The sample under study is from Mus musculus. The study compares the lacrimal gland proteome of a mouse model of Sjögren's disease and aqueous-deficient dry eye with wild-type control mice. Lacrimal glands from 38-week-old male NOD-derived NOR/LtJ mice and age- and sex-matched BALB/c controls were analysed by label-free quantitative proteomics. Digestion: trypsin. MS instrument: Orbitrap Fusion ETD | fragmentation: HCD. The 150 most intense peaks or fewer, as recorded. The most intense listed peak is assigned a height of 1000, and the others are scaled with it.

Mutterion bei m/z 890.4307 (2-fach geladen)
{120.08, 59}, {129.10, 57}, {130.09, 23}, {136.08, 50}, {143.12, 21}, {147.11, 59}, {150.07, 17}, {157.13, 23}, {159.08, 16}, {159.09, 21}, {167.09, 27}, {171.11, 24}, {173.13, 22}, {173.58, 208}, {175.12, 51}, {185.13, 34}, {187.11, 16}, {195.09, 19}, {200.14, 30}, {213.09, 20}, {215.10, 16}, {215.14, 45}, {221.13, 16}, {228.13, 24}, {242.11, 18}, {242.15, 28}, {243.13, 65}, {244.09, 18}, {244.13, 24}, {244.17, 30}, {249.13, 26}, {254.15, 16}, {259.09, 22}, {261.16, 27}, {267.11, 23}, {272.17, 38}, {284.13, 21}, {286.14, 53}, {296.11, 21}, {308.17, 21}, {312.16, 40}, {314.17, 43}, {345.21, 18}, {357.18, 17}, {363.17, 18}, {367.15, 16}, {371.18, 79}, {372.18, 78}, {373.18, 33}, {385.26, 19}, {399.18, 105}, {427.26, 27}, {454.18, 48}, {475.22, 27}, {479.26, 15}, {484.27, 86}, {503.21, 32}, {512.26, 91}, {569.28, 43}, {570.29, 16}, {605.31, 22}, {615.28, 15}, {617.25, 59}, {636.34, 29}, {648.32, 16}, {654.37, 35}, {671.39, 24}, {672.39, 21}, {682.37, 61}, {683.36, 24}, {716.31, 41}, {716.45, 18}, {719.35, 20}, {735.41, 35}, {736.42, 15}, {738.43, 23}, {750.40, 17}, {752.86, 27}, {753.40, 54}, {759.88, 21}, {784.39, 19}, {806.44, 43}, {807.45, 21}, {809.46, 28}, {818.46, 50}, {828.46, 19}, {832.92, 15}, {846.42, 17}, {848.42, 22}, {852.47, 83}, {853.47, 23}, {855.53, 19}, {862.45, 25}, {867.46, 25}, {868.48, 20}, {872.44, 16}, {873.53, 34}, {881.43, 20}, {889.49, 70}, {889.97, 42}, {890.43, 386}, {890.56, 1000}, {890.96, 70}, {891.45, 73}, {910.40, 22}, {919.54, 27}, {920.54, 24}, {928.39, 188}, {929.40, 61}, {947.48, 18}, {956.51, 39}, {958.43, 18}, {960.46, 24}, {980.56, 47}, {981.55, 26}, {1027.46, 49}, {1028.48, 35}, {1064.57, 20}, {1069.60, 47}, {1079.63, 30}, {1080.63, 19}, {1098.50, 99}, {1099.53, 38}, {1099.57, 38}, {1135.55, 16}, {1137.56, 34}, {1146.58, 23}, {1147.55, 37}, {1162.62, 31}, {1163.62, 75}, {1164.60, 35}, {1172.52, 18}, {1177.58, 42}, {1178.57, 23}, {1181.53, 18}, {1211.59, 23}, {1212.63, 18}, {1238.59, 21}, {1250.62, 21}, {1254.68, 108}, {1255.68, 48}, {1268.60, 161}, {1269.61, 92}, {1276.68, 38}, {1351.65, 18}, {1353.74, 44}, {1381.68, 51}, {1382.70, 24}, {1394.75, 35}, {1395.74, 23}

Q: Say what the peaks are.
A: 890.43 (precursor 2+); 928.39 (y8); 1268.60 (y12); 399.18 (b4); 1098.50 (y10); 1269.61 (y12 isotope); 512.26 (b5); 484.27 (a5); 852.47 (b9); 371.18 (a4); 1163.62 (b12); 929.40 (y8 isotope); 682.37 (b7); 617.25 (y5); 147.11 (y1); 120.08 (imm(F)); 129.10 (y1-H2O); 753.40 (b8); 1381.68 (y13); 136.08 (imm(Y)); 1027.46 (y9); 454.18 (y4); 569.28 (b6); 716.31 (y6); 312.16 (internal VPD); 1028.48 (y9 isotope); 735.41 (b8-H2O); 654.37 (a7); 242.15 (internal GIA); 1382.70 (y13 isotope); 853.47 (b9 isotope); 130.09 (y1-NH3); 1211.59 (y11); 910.40 (y8-H2O); 296.11 (y2); 759.88 (y14 2+); 308.17 (internal GHI); 881.43 (precursor-H2O 2+); 1064.57 (b11); 570.29 (b6 isotope); 367.15 (y3); 736.42 (b8-H2O isotope)

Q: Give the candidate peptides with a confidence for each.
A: {"GFGHIGIAVPDVYSAC(+45.99)K": "99%"}

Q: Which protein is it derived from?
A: Lactoylglutathione lyase (Glo1, Q9CPU0), residues 124 to 140.